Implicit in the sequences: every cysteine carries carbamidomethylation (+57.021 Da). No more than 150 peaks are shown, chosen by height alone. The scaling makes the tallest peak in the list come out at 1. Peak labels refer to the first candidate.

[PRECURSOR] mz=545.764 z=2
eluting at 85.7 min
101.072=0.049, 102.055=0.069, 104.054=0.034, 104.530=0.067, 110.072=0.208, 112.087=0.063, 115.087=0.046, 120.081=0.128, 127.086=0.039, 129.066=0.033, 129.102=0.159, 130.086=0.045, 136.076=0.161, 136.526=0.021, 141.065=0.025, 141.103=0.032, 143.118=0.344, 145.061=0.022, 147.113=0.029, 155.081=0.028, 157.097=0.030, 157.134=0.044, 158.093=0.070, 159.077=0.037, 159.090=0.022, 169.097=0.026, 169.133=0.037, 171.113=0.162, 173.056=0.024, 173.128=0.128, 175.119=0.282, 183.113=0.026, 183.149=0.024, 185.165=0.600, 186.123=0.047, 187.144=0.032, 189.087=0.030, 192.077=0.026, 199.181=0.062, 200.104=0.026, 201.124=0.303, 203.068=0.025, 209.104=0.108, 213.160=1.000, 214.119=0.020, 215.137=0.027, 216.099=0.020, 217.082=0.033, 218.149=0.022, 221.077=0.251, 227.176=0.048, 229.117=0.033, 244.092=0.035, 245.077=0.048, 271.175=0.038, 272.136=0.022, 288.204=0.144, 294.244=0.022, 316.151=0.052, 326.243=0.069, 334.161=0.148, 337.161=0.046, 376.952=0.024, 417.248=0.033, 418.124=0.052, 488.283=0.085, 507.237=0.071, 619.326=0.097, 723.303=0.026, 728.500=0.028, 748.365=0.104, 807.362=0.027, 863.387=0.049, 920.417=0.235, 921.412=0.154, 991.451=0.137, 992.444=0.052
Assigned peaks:
imm E: 102.06
imm M: 104.05
imm R-NH3: 112.09
a2+: 143.12
y1-NH3+: 158.09
b2+: 171.11
y1+: 175.12
AGD internal: 244.09
y2-NH3+: 271.18
y2+: 288.20
y3+: 417.25
y4+: 488.28
y5+: 619.33
y6+: 748.37
y7+: 863.39
y8+: 920.42
y8+ 13C: 921.41
y9+: 991.45
Possible peptides:
1. VAGDEMAEIR (0.99)
Intensity explained: 30%
Backbone bonds with an ion: 9 of 9
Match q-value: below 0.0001
Taxon: Bordetella bronchiseptica
Measured neutral mass: 1089.513 Da

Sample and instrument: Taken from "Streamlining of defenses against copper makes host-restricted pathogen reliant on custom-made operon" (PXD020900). In terms of species, the sample is from Bordetella bronchiseptica. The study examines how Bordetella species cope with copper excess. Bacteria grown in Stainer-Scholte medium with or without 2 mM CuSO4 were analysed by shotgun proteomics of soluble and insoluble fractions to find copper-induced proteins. Sample conditions: material: cells; medium: Stainer-Scholte medium. The protease used was trypsin. For these measurements the instrument was Q Exactive.